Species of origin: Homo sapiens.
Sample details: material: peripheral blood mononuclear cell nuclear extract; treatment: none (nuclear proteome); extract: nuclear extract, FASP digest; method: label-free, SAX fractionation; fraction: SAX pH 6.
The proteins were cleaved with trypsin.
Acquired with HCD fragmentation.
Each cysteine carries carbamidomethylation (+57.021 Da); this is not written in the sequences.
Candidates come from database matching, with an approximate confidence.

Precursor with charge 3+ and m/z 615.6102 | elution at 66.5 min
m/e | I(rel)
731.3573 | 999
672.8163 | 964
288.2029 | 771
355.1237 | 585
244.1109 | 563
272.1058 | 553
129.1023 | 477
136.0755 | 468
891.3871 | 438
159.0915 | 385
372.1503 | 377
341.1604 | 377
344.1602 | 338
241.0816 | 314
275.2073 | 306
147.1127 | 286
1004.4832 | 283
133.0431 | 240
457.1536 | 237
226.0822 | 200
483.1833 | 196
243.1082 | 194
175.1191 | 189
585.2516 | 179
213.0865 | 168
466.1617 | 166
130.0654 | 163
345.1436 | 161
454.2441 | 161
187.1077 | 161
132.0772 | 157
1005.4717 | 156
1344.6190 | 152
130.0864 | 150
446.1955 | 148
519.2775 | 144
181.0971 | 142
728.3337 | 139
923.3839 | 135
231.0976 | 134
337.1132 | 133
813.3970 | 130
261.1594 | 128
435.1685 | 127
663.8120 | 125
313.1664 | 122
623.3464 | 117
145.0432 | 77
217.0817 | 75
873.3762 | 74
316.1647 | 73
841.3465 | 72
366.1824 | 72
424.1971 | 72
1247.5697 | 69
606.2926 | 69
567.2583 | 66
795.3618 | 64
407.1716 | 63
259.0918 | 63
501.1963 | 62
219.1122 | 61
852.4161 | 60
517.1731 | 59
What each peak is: {"y1 +K": 147.11, "y2 +K": 275.21, "y4 +ED": 519.28, "y6 +PD": 731.36, "y6^2": 366.18, "y7 +C": 891.39, "y7^2": 446.20, "y10 +GWL": 1247.57, "y11 +P": 1344.62, "y11^2": 672.82, "b2 +EE": 259.09, "b4 +NQ": 501.20, "b7 +PGW": 841.35, "y1-18": 129.10, "y1-17": 130.09, "y3-17^2": 187.11, "y7-18": 873.38, "y11-18^2": 663.81, "y12-17^2": 728.33, "b2-18": 241.08, "b3-18": 355.12, "b4-18": 483.18, "a2": 231.10, "a3": 345.14, "PD internal": 213.09, "NQ internal": 243.11, "PGW internal": 341.16, "ENQ internal": 372.15, "PGWL internal": 454.24, "PDED internal": 457.15, "PDEDK internal": 585.25, "imm C(cam)": 133.04, "imm W": 159.09}
Leading candidate: EENQPGWLCPDEDKK
Estimated probability: 99%
Mods: only the fixed ones
Error: +2.2 ppm
Share of listed intensity explained: 60%
Bond coverage: 9 of 14
Protein: Rho guanine nucleotide exchange factor 10-like protein (ARHGEF10L, Q9HCE6)
Protein positions: 759-773
Protein's organism: Homo sapiens
Neutral mass: 1843.809 Da